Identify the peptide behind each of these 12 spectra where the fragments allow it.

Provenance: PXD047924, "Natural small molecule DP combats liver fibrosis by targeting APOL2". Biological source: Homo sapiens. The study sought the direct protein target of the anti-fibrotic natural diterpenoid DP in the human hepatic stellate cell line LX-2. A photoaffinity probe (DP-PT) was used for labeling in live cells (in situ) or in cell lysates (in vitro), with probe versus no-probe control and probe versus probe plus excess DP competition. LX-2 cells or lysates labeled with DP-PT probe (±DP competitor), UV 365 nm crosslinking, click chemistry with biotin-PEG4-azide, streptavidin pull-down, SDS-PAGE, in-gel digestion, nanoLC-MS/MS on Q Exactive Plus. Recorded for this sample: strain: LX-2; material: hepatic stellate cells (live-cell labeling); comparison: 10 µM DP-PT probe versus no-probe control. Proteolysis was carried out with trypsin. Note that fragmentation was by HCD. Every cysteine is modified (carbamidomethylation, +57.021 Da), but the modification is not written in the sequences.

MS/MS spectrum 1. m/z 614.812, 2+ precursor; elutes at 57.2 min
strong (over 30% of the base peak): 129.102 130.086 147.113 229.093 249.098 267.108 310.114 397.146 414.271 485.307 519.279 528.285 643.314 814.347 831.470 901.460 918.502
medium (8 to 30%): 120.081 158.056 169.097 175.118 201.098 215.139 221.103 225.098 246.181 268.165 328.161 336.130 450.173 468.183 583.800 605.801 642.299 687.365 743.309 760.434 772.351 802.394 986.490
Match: (carb)-GGAVVDEGPTGVK (85%); something unlisted (15%)
PTMs: carbamylation on the N-terminus
Elemental formula: C51H85N15O20
Monoisotopic mass: 1227.6095 Da
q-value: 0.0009
Fragment assignments:
b3: 229.09
y1: 147.11
y1-H2O: 129.10
y9: 901.46
y1-NH3: 130.09
y8: 802.39
y2: 246.18
b2: 158.06
b4: 328.16
y7: 687.37
prec-H2O²⁺: 605.80
a3: 201.10

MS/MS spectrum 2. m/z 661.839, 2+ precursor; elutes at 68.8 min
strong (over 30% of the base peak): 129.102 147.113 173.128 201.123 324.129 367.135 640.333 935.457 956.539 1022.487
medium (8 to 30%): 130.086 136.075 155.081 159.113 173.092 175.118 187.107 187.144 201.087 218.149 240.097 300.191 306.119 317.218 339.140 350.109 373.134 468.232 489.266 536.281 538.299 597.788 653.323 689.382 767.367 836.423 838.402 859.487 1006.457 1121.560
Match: (carb)-GEHPGLSIGDVAK (90%)
PTMs: carbamylation on the N-terminus
Elemental formula: C56H91N17O20
Monoisotopic mass: 1321.6626 Da
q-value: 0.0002
Fragment assignments:
y10: 956.54
y2-NH3: 201.12
b3: 367.14
y1-H2O: 129.10
y1: 147.11
y2: 218.15
a3: 339.14
b10: 1006.46
y1-NH3: 130.09
prec-NH3²⁺: 653.32
y9: 859.49
y3-NH3: 300.19
y7: 689.38
y3: 317.22
y11-H2O²⁺: 538.30
y5: 489.27
internal-PG: 155.08

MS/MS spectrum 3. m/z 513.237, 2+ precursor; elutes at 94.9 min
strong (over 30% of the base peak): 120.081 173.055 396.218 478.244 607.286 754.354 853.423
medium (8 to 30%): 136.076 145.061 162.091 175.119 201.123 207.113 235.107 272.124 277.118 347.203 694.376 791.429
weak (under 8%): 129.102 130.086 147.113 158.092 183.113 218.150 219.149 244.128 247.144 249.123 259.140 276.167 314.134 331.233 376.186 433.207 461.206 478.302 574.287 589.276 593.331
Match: (carb)-EVFEMATR (90%)
PTMs: carbamylation on the N-terminus
Elemental formula: C43H68N12O15S
Monoisotopic mass: 1024.4648 Da
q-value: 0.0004
Fragment assignments:
b1: 173.06
y6: 754.35
imm(F): 120.08
y5: 607.29
y4: 478.24
y7: 853.42
a1: 145.06
b2: 272.12
y1: 175.12
internal-FE: 277.12
y3: 347.20
y5-H2O: 589.28
internal-FE-CO: 249.12
y2: 276.17
internal-VFE: 376.19
a2: 244.13
internal-VF-CO: 219.15
y2-NH3: 259.14
internal-VF: 247.14
y1-NH3: 158.09

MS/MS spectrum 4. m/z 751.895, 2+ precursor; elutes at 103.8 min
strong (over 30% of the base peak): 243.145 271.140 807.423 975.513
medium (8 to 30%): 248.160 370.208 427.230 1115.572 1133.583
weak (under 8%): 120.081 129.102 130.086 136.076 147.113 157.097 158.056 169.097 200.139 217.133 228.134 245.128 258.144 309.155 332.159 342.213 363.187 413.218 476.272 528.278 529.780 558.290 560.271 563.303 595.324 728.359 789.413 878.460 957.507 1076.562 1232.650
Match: (carb)-GGLVGTPAPFSIDTK (90%)
PTMs: carbamylation on the N-terminus
Elemental formula: C67H107N17O22
Monoisotopic mass: 1501.7777 Da
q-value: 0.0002
Fragment assignments:
b3: 271.14
y9: 975.51
a3: 243.15
y7: 807.42
b4: 370.21
y11: 1133.58
b5: 427.23
y11-H2O: 1115.57
y2: 248.16
internal-PFSID: 560.27
y5: 563.30
y3: 363.19
y1-H2O: 129.10
y11-H2O²⁺: 558.29
imm(F): 120.08
y1: 147.11
b2: 158.06
y12: 1232.65
y8: 878.46
y7-H2O: 789.41
y10: 1076.56
internal-PF: 245.13
internal-PFS: 332.16
y4: 476.27
b6: 528.28
a4: 342.21
internal-PAPF: 413.22
y10-H2O²⁺: 529.78
y1-NH3: 130.09
y9-H2O: 957.51
internal-VGT: 258.14
internal-VG: 157.10
internal-PA: 169.10
internal-PF-CO: 217.13

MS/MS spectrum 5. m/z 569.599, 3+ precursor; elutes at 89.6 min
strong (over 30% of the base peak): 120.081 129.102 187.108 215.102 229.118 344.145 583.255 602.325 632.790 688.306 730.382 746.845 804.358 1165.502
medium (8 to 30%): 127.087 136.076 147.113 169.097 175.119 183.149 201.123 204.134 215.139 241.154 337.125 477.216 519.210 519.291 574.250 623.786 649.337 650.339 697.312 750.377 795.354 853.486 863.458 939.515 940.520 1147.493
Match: VDVEVPDVSLEGPEGK plus a calcium ion in place of two protons (+37.947 Da), site not determined (90%)
Fragment assignments:
y11²⁺: 583.26
b2: 215.10
y14²⁺: 746.85
y15²⁺: 804.36
a2: 187.11
y12²⁺: 632.79
y13-H2O²⁺: 688.31
y1-H2O: 129.10
y11: 1165.50
internal-VE: 229.12
internal-DVE: 344.15
internal-SL: 201.12
y9²⁺: 477.22
y11-H2O²⁺: 574.25
y15-H2O²⁺: 795.35
y13²⁺: 697.31
y2: 204.13
y1: 147.11
y11-H2O: 1147.49
y12-H2O²⁺: 623.79

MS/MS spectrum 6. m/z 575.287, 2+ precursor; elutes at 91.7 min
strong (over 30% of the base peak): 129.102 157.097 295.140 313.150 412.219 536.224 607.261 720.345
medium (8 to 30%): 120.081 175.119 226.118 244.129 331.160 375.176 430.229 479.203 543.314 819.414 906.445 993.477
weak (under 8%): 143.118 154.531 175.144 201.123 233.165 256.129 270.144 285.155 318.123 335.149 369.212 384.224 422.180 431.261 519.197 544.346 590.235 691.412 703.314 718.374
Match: (carb)-ISSVLAGGSCR (90%)
PTMs: carbamylation on the N-terminus
Elemental formula: C45H80N16O17S
Monoisotopic mass: 1148.5608 Da
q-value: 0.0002
Fragment assignments:
y7: 720.35
y5: 536.22
y6: 607.26
b4-H2O: 412.22
b3-H2O: 313.15
a1: 129.10
b1: 157.10
y10: 993.48
b4: 430.23
y4: 479.20
y8: 819.41
b3: 331.16
b5: 543.31
y9: 906.45
y1: 175.12
b2: 244.13
b2-H2O: 226.12
y5-NH3: 519.20
y3: 422.18
y2: 335.15
y2-NH3: 318.12
y6-NH3: 590.24
y7-NH3: 703.31

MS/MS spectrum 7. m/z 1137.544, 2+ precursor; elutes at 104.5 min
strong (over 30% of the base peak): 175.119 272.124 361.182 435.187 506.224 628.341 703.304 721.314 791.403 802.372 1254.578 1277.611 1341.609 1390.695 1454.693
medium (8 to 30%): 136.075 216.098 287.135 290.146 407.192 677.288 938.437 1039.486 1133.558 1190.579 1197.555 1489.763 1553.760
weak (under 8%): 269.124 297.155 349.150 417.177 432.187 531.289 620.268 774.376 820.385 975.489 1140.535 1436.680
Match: (carb)-DLYANTVLSGGTTM(ox)YPGIADR (90%)
PTMs: carbamylation on the N-terminus and oxidation on M14
Elemental formula: C97H152N26O35S
Monoisotopic mass: 2273.0634 Da
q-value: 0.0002
Fragment assignments:
b6-H2O: 703.30
y6: 628.34
b3: 435.19
b2: 272.12
b7-H2O: 802.37
b4: 506.22
y14: 1454.69
y13: 1341.61
y14-CH4SO: 1390.70
y3: 361.18
y12: 1254.58
b6: 721.31
y1: 175.12
y13-CH4SO: 1277.61
y7: 791.40
y12-CH4SO: 1190.58
imm(Y): 136.08
y2: 290.15
y11: 1197.56
y15: 1553.76
internal-NT: 216.10
a3: 407.19
y9: 1039.49
y11-CH4SO: 1133.56
internal-ANT: 287.14
y8: 938.44
y15-CH4SO: 1489.76
internal-YAN: 349.15
y5: 531.29
b3-H2O: 417.18
b5: 620.27
y9-CH4SO: 975.49
y7-NH3: 774.38
internal-ANT-H2O: 269.12
y10: 1140.54
b7: 820.39
y14-H2O: 1436.68

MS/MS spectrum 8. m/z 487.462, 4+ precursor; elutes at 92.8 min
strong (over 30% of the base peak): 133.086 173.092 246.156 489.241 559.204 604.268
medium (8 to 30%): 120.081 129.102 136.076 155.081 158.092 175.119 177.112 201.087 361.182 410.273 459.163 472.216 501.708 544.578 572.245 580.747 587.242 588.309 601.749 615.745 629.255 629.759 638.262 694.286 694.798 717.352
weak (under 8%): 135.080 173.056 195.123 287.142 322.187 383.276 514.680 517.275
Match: AEDGSVIDYELIDQDAR plus a calcium ion in place of two protons (+37.947 Da), site not determined (90%)
Fragment assignments:
y2: 246.16
a2: 173.09
y5: 604.27
y4: 489.24
y1: 175.12
y4-NH3: 472.22
y3: 361.18
y9²⁺: 580.75
y10²⁺: 638.26
b2: 201.09
imm(Y): 136.08
y11²⁺: 694.80
y6: 717.35
y10-H2O²⁺: 629.26
y5-NH3: 587.24
y1-NH3: 158.09
internal-DG: 173.06

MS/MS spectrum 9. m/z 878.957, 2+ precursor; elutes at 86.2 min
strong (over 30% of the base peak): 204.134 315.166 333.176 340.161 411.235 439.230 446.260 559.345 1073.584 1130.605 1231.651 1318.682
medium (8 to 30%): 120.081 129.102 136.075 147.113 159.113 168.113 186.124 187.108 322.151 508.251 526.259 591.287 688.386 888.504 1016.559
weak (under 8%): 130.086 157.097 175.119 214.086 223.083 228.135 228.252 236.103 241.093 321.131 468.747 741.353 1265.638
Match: VSH(ox)VSTGGGASLELLEGK (70%); something unlisted (30%)
Fragment assignments:
b3: 340.16
b4: 439.23
y2: 204.13
y12: 1130.61
a4: 411.24
y14: 1318.68
y3-H2O: 315.17
y4: 446.26
y3: 333.18
y13: 1231.65
y5: 559.35
y11: 1073.58
b2: 187.11
y1-H2O: 129.10
y2-H2O: 186.12
y8: 888.50
b3-H2O: 322.15
y1: 147.11
b5-H2O: 508.25
y10: 1016.56
b5: 526.26
y6: 688.39
a2: 159.11
internal-SH(ox)-H2O: 223.08
b8: 741.35
y1-NH3: 130.09
internal-SH(ox): 241.09

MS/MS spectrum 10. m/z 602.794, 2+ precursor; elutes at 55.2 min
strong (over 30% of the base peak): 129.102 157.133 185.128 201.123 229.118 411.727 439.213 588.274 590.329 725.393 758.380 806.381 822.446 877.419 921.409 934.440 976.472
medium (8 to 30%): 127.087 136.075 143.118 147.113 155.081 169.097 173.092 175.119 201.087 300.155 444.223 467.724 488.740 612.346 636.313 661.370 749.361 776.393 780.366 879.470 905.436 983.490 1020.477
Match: DLAEDAPW(diox)KK (85%); something unlisted (15%)
PTMs: dioxidation on W8
Elemental formula: C53H81N13O19
Monoisotopic mass: 1203.5772 Da
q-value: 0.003
Fragment assignments:
a2: 201.12
b2: 229.12
y6-H2O: 758.38
y4: 590.33
y8: 976.47
y1-H2O: 129.10
y6: 776.39
y1: 147.11
internal-PW(diox)K: 444.22
y7: 905.44
y8²⁺: 488.74
y5: 661.37
b3: 300.16

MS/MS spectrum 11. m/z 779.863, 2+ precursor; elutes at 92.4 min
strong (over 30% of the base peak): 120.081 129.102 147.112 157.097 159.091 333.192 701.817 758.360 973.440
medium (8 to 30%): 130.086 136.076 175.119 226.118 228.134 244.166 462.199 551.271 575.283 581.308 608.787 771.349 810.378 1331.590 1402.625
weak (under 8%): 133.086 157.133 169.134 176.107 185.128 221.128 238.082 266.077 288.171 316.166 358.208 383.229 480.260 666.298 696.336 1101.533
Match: (carb)-IADDKYNDTFWK (90%)
PTMs: carbamylation on the N-terminus
Elemental formula: C71H99N17O23
Monoisotopic mass: 1557.7100 Da
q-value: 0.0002
Fragment assignments:
a1: 129.10
imm(W): 159.09
y2: 333.19
y7: 973.44
b1: 157.10
y1: 147.11
y11²⁺: 701.82
imm(F): 120.08
y6: 810.38
y4: 581.31
y1-NH3: 130.09
y9²⁺: 608.79
y10: 1331.59
y11: 1402.63
prec-NH3²⁺: 771.35
y8²⁺: 551.27
b2: 228.13
imm(Y): 136.08
y5: 696.34
y8: 1101.53
y2-NH3: 316.17
y10²⁺: 666.30
y3: 480.26

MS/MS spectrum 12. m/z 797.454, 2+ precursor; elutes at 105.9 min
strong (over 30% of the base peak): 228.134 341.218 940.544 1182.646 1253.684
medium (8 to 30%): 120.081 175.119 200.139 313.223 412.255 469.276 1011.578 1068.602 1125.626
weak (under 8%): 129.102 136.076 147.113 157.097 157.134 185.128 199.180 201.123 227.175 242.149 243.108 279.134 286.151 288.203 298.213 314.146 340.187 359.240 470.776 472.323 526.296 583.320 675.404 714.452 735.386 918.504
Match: (carb)-ALIAGGGAPEIELALR (90%)
PTMs: carbamylation on the N-terminus
Elemental formula: C70H120N20O22
Monoisotopic mass: 1592.8886 Da
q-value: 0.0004
Fragment assignments:
b2: 228.13
b3: 341.22
y12: 1182.65
y8: 940.54
y13: 1253.68
y11: 1125.63
b4: 412.26
a3: 313.22
y10: 1068.60
y1: 175.12
y9: 1011.58
b5: 469.28
a2: 200.14
b7: 583.32
y4: 472.32
y6: 714.45
y8²⁺: 470.78
b6: 526.30
internal-IA: 185.13
internal-AGGG: 243.11
internal-LI-CO: 199.18
internal-LIA: 298.21
y2: 288.20
internal-IA-CO: 157.13
internal-LI: 227.18
y3: 359.24
internal-IAG: 242.15
internal-PEI: 340.19